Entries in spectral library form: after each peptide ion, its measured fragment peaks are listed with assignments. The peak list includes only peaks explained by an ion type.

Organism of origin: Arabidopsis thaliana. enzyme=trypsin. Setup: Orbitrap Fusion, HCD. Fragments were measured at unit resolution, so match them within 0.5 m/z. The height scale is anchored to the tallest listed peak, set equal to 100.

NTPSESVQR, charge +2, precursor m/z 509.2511
(216.03,14) = b2
(286.26,2) = y2-NH3
(296.08,3) = b3-NH3
(303.21,4) = y2
(401.88,62) = y7^2
(452.27,3) = y8^2
(489.30,10) = y4
(490.25,4) = y4 isotope
(500.21,10) = precursor-H2O^2
(618.33,15) = y5
(619.31,5) = y5 isotope
(705.31,35) = y6
(706.25,16) = y6 isotope
(715.37,3) = b7
(716.40,1) = b7 isotope
(784.43,4) = y7-H2O
(785.39,6) = y7-NH3
(786.46,1) = y7-NH3 isotope
(802.45,100) = y7
(803.57,47) = y7 isotope
Conf.: very high

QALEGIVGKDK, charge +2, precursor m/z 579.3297
(262.18,6) = y2
(285.21,3) = a3
(295.22,3) = b3-H2O
(296.20,8) = b3-NH3
(313.25,6) = b3
(390.32,3) = y3
(424.20,3) = b4-H2O
(429.22,2) = y4-H2O
(447.32,15) = y4
(448.30,2) = y4 isotope
(546.37,16) = y5
(547.33,5) = y5 isotope
(570.65,100) = precursor-H2O^2
(594.30,3) = b6-H2O
(595.37,3) = b6-NH3
(596.29,1) = b6-NH3 isotope
(659.35,4) = y6
(660.41,2) = y6 isotope
(693.41,3) = b7-H2O
(716.49,26) = y7
(717.51,9) = y7 isotope
(827.40,4) = y8-H2O
(828.23,2) = y8-H2O isotope
(845.44,15) = y8
(846.33,8) = y8 isotope
(878.57,2) = b9-H2O
(958.57,17) = y9
(959.50,9) = y9 isotope
(994.48,3) = b10-NH3
(1029.55,5) = y10
(1030.53,3) = y10 isotope
Conf.: very high

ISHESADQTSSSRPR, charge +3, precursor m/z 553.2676
(201.12,3) = b2
(272.10,3) = y2
(320.17,5) = b3-H2O
(338.22,5) = b3
(459.69,19) = y8^2
(467.28,3) = b4
(486.71,100) = y13^3
(509.95,12) = y14-H2O^3 or y14-NH3^3
(515.82,71) = y14^3
(517.44,10) = y9^2
(596.30,51) = y11^2
(602.45,3) = y5
(651.78,10) = y12-H2O^2
(661.15,98) = y12^2
(689.44,3) = y6
(729.55,28) = y13^2
(772.83,15) = y14^2
Conf.: very high

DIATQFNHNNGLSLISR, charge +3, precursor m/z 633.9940
(201.03,100) = a2
(229.01,26) = b2
(262.10,12) = y2
(409.28,8) = y11^3
(555.71,22) = y10^2
(575.48,33) = y5
(741.57,13) = y13-H2O^2
(745.61,27) = y7
(746.43,17) = y7 isotope
(801.31,23) = y14^2
(836.60,72) = y15^2
(859.57,20) = y8
(927.63,6) = b8
Conf.: very high